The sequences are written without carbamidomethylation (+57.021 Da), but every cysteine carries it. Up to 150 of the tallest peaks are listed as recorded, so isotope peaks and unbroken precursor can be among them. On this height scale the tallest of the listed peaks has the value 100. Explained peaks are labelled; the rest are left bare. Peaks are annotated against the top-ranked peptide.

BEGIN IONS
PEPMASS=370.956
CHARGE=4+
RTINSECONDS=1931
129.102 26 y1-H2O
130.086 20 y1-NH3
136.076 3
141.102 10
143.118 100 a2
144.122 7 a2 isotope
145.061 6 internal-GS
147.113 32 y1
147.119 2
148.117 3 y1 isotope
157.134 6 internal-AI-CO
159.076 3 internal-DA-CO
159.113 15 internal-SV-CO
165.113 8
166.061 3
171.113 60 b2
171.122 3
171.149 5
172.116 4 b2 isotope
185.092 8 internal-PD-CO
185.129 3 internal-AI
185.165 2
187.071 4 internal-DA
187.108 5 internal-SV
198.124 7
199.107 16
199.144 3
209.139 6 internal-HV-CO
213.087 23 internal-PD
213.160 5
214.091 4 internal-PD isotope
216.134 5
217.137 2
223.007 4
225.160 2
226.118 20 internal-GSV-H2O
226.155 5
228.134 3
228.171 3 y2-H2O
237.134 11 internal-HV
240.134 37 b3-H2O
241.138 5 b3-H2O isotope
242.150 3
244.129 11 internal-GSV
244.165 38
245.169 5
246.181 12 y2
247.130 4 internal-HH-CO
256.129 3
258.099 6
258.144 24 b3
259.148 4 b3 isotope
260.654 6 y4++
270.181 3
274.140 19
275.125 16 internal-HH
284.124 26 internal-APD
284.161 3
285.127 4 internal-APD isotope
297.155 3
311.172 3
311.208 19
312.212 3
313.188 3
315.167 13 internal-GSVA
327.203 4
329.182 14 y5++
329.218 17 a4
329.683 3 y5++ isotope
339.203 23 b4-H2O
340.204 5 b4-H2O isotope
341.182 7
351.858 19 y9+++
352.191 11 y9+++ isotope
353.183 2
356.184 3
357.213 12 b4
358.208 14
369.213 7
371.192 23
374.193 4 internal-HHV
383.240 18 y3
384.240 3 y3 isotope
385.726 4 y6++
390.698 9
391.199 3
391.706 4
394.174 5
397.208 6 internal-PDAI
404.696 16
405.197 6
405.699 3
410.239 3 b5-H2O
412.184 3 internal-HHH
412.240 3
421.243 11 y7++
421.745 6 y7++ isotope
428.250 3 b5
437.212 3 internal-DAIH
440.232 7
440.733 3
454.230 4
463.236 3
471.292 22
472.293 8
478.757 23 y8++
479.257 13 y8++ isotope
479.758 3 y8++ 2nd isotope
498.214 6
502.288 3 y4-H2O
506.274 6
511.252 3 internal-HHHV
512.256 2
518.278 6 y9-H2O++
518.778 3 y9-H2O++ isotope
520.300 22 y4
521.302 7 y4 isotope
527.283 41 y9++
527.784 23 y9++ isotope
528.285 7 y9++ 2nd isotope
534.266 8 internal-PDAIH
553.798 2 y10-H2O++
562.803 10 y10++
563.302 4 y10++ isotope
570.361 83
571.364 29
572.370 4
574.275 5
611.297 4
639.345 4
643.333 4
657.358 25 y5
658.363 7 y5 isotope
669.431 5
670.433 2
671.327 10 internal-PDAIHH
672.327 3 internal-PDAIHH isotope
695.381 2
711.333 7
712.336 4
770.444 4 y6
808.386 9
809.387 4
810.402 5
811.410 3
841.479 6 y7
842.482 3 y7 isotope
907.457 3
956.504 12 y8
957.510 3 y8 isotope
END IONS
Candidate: IGSVAPDAIHHHVK (confidence 0.99)
PTMs: none; Formula: C66H105N21O18; Source protein: Nuclear receptor-binding protein homolog (LOC113508812, A0A7E5X4W5); Protein's organism: Trichoplusia ni; Observed mass: 1479.795 Da; Stretches of unproven order: I1-G2

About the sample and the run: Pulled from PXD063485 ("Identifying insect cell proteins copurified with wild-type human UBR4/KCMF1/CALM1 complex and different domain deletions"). Sampled organism(s): Trichoplusia ni. Sample conditions: strain: High Five cells; material: purified recombinant human UBR4/KCMF1/CALM1 complex with copurified insect proteins; extract: HisTrap affinity and size-exclusion purification. enzyme=trypsin. Peptides were fragmented with HCD and the spectra were recorded on Orbitrap Exploris 480.